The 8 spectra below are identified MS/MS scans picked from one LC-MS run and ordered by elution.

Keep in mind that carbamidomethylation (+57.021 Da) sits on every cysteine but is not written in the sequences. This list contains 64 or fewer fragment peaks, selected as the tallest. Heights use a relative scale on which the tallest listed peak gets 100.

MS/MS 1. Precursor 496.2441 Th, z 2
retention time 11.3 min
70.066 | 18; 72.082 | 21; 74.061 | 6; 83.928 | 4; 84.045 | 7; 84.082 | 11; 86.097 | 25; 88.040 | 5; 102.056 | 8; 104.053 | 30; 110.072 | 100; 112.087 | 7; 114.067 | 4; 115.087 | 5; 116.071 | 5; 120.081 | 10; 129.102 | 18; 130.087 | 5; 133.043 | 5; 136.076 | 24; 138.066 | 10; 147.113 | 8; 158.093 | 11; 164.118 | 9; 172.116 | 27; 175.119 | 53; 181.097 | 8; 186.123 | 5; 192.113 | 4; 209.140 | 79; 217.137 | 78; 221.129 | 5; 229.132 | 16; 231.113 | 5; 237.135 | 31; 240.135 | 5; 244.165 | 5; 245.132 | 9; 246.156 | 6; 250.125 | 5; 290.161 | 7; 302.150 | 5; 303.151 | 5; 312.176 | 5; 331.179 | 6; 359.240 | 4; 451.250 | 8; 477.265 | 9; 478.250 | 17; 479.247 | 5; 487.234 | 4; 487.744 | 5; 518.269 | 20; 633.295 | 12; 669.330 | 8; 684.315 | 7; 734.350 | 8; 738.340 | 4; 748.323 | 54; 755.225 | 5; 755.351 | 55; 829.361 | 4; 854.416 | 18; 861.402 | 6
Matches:
1. HVATFCTR - 0.99
Modifications: only the fixed ones
Measured neutral mass: 990.474 Da
Labelled peaks: 72.082 imm V | 74.061 imm T | 110.072 imm H | 112.087 imm R-NH3 | 120.081 imm F | 133.043 imm C(cam) | 158.093 y1-NH3 | 175.119 y1 | 209.140 a2 | 237.135 b2 | 290.161 b3-H2O | 487.234 parent-H2O++ | 684.315 y5 | 755.351 y6 | 854.416 y7
Likely also present: MIDDSQAGR/2 at m/z 496.73, with 245.132 b2 | 518.269 y5 | 633.295 y6 | 748.323 y7 | 861.402 y8

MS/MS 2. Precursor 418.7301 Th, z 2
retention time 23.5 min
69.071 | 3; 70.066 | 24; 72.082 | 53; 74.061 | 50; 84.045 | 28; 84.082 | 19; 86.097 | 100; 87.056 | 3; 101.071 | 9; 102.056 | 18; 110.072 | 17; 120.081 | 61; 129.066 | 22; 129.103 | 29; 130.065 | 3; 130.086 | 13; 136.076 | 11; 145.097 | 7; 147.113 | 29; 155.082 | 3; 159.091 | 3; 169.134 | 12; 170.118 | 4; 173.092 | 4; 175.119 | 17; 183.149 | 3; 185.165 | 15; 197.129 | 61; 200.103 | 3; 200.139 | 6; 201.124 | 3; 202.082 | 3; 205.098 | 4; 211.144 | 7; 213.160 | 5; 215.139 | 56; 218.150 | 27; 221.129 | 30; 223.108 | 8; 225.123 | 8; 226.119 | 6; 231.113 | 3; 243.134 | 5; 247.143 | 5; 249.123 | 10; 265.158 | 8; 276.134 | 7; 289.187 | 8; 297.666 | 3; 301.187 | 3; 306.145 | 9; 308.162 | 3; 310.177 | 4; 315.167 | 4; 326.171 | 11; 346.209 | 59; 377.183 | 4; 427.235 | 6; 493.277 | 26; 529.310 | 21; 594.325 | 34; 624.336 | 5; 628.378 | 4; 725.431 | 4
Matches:
1. EITFGAAK - 0.99
Modifications: none
Measured neutral mass: 835.446 Da
Labelled peaks: 74.061 imm T | 84.045 imm E-H2O | 84.082 imm K-NH3 | 86.097 imm L/I | 101.071 int GA-CO | 102.056 a1 | 120.081 imm F | 129.066 int GA | 129.103 y1-H2O | 130.086 y1-NH3 | 147.113 y1 | 200.103 int GAA | 200.139 y2-H2O | 201.124 y2-NH3 | 205.098 int FG | 215.139 a2 | 218.150 y2 | 221.129 int TF-CO | 225.123 b2-H2O | 231.113 int TF-H2O | 243.134 b2 | 247.143 y5++ | 249.123 int TF | 276.134 int FGA | 289.187 y3 | 297.666 y6++ | 306.145 int TFG | 326.171 b3-H2O | 346.209 y4 | 377.183 int TFGA | 493.277 y5 | 594.325 y6

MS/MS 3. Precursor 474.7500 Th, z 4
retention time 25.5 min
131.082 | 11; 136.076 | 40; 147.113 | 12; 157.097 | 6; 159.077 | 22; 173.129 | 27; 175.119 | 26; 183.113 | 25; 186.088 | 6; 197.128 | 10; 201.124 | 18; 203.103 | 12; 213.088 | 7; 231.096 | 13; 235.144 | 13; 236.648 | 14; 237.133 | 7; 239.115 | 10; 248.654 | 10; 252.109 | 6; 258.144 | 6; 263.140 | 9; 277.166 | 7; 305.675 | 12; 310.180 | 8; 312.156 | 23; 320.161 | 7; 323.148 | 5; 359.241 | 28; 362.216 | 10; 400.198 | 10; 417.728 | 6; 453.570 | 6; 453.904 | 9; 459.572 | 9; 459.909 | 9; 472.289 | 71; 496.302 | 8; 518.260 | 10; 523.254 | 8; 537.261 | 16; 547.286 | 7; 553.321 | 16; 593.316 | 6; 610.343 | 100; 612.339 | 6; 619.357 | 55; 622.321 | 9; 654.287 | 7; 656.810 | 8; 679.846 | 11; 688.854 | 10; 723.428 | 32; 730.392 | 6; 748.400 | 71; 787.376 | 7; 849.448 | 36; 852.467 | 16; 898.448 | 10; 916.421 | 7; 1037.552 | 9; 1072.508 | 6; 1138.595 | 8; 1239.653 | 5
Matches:
1. TGVYVHTTGQELGGHAIR - 0.99
Modifications: none
Measured neutral mass: 1894.971 Da
Labelled peaks: 131.082 a2 | 136.076 imm Y | 157.097 int GV | 159.077 b2 | 175.119 y1 | 186.088 int GQ | 203.103 int TT | 235.144 int VY-CO | 237.133 int VH | 239.115 int HT | 248.654 y4++ | 252.109 int GGH | 258.144 b3 | 263.140 int VY | 277.166 y5++ | 305.675 y6++ | 320.161 int GVY | 323.148 int GGHA | 359.241 y3 | 362.216 y7++ | 400.198 int YVH | 417.728 y8-H2O++ | 459.572 y13+++ | 459.909 y13+++ 13C | 496.302 y4 | 553.321 y5 | 593.316 y6-NH3 | 610.343 y6 | 679.846 y13-H2O++ | 688.854 y13++ | 723.428 y7 | 852.467 y8 | 898.448 b9-H2O | 1037.552 y10 | 1138.595 y11 | 1239.653 y12
Likely also present: VTEFPVTR/2 at m/z 474.76, with 201.124 b2 | 472.289 y4 | 619.357 y5 | 748.400 y6 | 849.448 y7

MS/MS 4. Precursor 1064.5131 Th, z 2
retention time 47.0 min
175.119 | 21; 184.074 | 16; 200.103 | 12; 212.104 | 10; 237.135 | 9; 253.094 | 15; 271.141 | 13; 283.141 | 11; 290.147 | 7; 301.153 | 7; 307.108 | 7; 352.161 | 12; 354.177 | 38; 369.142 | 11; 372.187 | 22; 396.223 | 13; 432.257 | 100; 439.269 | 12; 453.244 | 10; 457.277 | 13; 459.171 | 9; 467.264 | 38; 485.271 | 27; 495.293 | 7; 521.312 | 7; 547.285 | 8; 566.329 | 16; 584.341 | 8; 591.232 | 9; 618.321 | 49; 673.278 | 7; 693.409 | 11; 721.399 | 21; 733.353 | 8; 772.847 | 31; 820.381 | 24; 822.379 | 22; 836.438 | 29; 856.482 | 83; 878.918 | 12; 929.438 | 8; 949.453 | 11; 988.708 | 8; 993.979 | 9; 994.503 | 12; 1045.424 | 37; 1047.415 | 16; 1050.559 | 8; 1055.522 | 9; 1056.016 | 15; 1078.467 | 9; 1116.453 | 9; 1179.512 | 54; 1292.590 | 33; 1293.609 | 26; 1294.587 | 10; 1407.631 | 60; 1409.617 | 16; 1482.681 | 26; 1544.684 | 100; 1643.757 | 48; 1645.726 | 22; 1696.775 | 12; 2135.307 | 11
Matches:
1. AAGATIVHDITEESDADGSIR - 0.99
Modifications: none
Measured neutral mass: 2127.012 Da
Labelled peaks: 175.119 y1 | 200.103 b3 | 237.135 int VH | 253.094 int HD | 271.141 b4 | 301.153 int AGAT | 352.161 int VHD | 354.177 b5-H2O | 372.187 b5 | 432.257 y4 | 457.277 a6 | 467.264 b6-H2O | 485.271 b6 | 547.285 y5 | 566.329 b7-H2O | 584.341 b7 | 618.321 y6 | 693.409 a8 | 721.399 b8 | 733.353 y7 | 772.847 y14++ | 820.381 y8 | 822.379 y15++ | 836.438 b9 | 878.918 y16++ | 929.438 y17++ | 1050.559 b11 | 1078.467 y10 | 1179.512 y11 | 1292.590 y12 | 1407.631 y13 | 1544.684 y14 | 1643.757 y15 | 1696.775 b17

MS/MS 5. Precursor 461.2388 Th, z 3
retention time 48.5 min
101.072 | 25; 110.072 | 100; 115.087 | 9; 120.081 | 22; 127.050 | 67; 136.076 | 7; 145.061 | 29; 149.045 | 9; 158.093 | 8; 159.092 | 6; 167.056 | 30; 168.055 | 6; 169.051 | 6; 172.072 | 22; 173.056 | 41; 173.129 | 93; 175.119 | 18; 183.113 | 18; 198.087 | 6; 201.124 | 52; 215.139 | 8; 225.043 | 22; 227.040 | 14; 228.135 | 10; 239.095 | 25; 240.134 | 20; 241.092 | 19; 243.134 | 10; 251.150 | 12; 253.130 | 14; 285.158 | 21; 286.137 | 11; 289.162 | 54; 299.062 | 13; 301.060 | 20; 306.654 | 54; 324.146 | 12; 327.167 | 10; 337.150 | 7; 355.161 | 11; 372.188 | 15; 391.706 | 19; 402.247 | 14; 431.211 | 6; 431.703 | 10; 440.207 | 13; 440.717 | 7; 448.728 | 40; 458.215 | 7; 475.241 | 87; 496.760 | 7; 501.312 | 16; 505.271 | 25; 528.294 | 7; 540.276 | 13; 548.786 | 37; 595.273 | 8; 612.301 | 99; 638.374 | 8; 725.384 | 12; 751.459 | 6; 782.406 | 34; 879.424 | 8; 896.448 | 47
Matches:
1. GDLSLNGIHWGGR - 0.99
Modifications: none
Measured neutral mass: 1380.695 Da
Labelled peaks: 110.072 imm H | 145.061 a2 | 158.093 y1-NH3 | 159.092 imm W | 172.072 int NG | 173.056 b2 | 173.129 int LS-CO | 175.119 y1 | 183.113 int LS-H2O | 201.124 int LS | 228.135 int LN | 251.150 int IH | 285.158 int LNG | 286.137 b3 | 289.162 y3 | 306.654 y5++ | 324.146 int HW | 355.161 b4-H2O | 372.188 int SLNG | 391.706 y7++ | 448.728 y8++ | 458.215 y4-NH3 | 475.241 y4 | 496.760 y9-NH3++ | 505.271 y9++ | 540.276 y10-NH3++ | 548.786 y10++ | 595.273 y5-NH3 | 612.301 y5 | 725.384 y6 | 782.406 y7 | 879.424 y8-NH3 | 896.448 y8

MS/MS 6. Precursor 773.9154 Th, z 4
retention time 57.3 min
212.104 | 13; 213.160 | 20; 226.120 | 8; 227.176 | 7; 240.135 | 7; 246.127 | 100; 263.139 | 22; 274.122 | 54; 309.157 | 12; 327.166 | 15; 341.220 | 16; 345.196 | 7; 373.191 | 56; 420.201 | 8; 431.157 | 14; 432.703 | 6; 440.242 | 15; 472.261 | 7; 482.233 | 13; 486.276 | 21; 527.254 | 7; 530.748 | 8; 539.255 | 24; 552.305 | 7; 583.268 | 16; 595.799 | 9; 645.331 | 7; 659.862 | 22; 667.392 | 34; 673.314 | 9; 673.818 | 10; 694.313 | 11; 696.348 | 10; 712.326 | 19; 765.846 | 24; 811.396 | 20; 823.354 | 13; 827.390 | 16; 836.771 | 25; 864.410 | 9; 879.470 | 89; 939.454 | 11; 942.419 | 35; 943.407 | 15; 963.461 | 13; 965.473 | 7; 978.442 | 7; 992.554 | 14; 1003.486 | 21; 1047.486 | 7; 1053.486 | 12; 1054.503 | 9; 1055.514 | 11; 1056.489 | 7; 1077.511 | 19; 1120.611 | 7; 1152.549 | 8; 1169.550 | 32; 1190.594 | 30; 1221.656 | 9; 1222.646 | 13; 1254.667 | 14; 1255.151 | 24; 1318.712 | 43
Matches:
1. CIVLVPQTGSHQQVNLPTQLPDHELLR - 0.90
Modifications: only the fixed ones
Measured neutral mass: 3091.632 Da
Labelled peaks: 213.160 int IV | 226.120 int PQ | 227.176 int LL | 246.127 a2 | 274.122 b2 | 309.157 int PQT-H2O | 327.166 int PQT | 345.196 a3 | 373.191 b3 | 440.242 y7++ | 486.276 b4 | 659.862 y11++ | 667.392 y5 | 836.771 y22+++ | 879.470 y7 | 992.554 y8 | 1120.611 y9 | 1221.656 y10 | 1318.712 y11
Likely also present: TEHGSTVVQNVNIDMIYGGMR/3 at m/z 774.38, with 420.201 y4 | 583.268 y5 | 696.348 y6 | 712.326 b7 | 811.396 b8 | 827.390 y7 | 939.454 b9 | 942.419 y8 | 1169.550 y10

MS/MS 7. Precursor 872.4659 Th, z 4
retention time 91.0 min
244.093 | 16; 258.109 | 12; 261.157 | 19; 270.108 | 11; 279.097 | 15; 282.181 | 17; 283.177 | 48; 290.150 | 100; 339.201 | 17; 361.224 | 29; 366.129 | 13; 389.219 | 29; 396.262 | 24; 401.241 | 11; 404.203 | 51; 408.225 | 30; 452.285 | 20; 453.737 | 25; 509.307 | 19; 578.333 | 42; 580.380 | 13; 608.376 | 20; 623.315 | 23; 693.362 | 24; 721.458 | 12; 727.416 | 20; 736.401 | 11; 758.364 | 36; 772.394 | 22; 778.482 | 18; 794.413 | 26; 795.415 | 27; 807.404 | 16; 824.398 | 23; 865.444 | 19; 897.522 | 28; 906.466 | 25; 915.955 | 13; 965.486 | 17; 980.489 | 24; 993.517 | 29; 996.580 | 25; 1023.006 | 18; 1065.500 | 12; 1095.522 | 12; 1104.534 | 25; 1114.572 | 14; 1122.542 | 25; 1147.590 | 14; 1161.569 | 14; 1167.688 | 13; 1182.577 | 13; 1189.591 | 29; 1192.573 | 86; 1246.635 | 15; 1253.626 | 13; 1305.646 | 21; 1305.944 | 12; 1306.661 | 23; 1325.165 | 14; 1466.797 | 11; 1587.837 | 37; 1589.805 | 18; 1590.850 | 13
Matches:
1. FAAVPLAGLGVIGIYDVNEPGKLPDGVMDGIFNK - 0.99
Modifications: none
Measured neutral mass: 3485.834 Da
Labelled peaks: 244.093 int NE | 261.157 y2 | 270.108 int PDG | 279.097 int YD | 282.181 int PLA | 283.177 int PGK | 290.150 b3 | 339.201 int AAVP | 361.224 a4 | 389.219 b4 | 396.262 int PGKL | 408.225 y3 | 452.285 int PLAGL | 509.307 int PLAGLG | 578.333 y5 | 693.362 y6 | 727.416 b8 | 794.413 y15++ | 824.398 y7 | 897.522 b10 | 915.955 y17++ | 965.486 y18++ | 980.489 y9 | 996.580 b11 | 1023.006 y19++ | 1095.522 y10 | 1104.534 y20++ | 1189.591 y22++ | 1192.573 y11 | 1305.646 y12 | 1306.661 y12 13C | 1587.837 y15 | 1590.850 y31-NH3++

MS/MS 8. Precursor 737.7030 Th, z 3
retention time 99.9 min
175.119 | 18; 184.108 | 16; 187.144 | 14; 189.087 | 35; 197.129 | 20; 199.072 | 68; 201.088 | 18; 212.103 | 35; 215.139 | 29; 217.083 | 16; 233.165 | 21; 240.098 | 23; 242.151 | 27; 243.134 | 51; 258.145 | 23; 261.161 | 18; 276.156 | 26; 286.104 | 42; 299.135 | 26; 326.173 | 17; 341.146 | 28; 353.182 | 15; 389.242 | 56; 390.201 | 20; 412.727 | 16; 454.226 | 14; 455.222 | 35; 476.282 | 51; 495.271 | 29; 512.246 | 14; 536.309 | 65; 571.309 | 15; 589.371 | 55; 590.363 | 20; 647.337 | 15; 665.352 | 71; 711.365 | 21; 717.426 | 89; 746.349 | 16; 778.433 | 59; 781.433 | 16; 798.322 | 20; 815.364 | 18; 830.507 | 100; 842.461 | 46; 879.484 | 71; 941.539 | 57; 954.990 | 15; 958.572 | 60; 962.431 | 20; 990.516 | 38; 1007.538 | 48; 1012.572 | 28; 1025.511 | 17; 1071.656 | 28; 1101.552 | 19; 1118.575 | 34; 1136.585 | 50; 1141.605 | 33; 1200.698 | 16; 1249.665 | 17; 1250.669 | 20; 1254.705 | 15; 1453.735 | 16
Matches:
1. DTSPNSGVGFLEQTLEFLEK - 0.99
Modifications: none
Measured neutral mass: 2210.087 Da
Labelled peaks: 184.108 int PN-CO | 187.144 int TL-CO | 189.087 a2 | 197.129 int TL-H2O | 199.072 b2-H2O | 212.103 int PN | 215.139 int TL | 217.083 b2 | 233.165 int FL-CO | 243.134 int LE | 258.145 y2-H2O | 261.161 int FL | 276.156 y2 | 286.104 b3-H2O | 299.135 int SPN | 389.242 y3 | 390.201 int FLE | 495.271 y8-H2O++ | 512.246 int PNSGVG | 536.309 y4 | 647.337 y5-H2O | 665.352 y5 | 778.433 y6 | 798.322 b9-NH3 | 815.364 b9 | 879.484 y7 | 962.431 b10 | 990.516 y8-NH3 | 1007.538 y8 | 1118.575 y9-H2O | 1136.585 y9 | 1249.665 y10 | 1250.669 y10 13C | 1453.735 y12
Likely also present: KVDDLASLVAELQLQLSTLR/3 at m/z 738.09, with 175.119 y1 | 476.282 y4 | 571.309 b5 | 589.371 y5 | 717.426 y6 | 830.507 y7 | 842.461 b8 | 941.539 b9 | 958.572 y8 | 1012.572 b10 | 1071.656 y9 | 1141.605 b11 | 1200.698 y10 | 1254.705 b12

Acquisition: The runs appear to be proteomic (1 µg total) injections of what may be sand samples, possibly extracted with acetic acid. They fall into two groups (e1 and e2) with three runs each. Digested with trypsin. Peptide fragmentation: HCD.